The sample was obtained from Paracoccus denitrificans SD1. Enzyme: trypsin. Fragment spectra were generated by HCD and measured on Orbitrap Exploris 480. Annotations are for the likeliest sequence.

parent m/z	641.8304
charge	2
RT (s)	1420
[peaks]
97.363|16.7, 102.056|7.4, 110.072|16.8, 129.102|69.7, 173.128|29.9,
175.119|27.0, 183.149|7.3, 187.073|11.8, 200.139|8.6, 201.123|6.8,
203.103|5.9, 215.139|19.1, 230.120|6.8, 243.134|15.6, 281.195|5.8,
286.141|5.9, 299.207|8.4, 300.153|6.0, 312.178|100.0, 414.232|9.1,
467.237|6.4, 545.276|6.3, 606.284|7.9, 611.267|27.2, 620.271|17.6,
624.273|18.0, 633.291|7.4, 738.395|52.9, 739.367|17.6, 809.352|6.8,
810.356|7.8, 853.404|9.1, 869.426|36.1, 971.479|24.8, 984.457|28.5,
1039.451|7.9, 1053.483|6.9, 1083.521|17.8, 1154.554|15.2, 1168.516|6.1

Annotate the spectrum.
mz,ion
312.178,y2
738.395,y6
869.426,y7
984.457,y8
175.119,y1
971.479,b9
215.139,internal TI
1083.521,y9
110.072,H immonium
1154.554,y10
414.232,b4
200.139,b2
299.207,b3
545.276,b5
286.141,internal AVD
281.195,b3-H2O

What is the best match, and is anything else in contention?
KAVDMPTIDHR (confident)

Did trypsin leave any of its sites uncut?
It contains 1, located after K1.

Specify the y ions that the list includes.
y1, y2, y6, y7, y8, y9 and y10.

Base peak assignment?
m/z 312.178 represents y2, namely the last 2 residues (HR), charge 1+.

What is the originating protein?
L-aspartate--glyoxylate aminotransferase (bhcA, A1B8Z3), residues 21 to 31.